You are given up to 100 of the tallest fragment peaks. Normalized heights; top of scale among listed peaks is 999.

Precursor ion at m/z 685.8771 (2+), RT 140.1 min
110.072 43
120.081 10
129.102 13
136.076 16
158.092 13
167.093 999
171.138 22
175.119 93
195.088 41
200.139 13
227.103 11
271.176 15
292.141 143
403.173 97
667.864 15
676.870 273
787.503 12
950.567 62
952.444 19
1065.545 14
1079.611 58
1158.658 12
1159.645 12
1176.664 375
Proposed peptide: H(+57.02)PEYSVSLLLR
Reliability: likely
Next best: (+57.02)-HPEYSVSLLLR (unlikely)
Source protein: Albumin (ALB, P49822)
Position in protein: 362-372
Organism: Canis lupus
Measured neutral mass: 1369.740 Da
Marked peaks (top candidate):
175.119 → y1
787.503 → y7
950.567 → y8
1079.611 → y9
1176.664 → y10
292.141 → b2
158.092 → y1-NH3
271.176 → y2-NH3
1158.658 → y10-H2O
1159.645 → y10-NH3
403.173 → b3-H2O
952.444 → b8-H2O
1065.545 → b9-H2O
167.093 → a1
676.870 → precursor-H2O^2
227.103 → PE internal
110.072 → imm. H
136.076 → imm. Y

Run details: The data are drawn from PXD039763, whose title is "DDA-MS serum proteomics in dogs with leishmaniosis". The sample is from Canis lupus familiaris. The sample: material: serum; extract: SCX elution 100 mM NH4HCO3. Digestion enzyme: trypsin. MS/MS acquired on Q Exactive.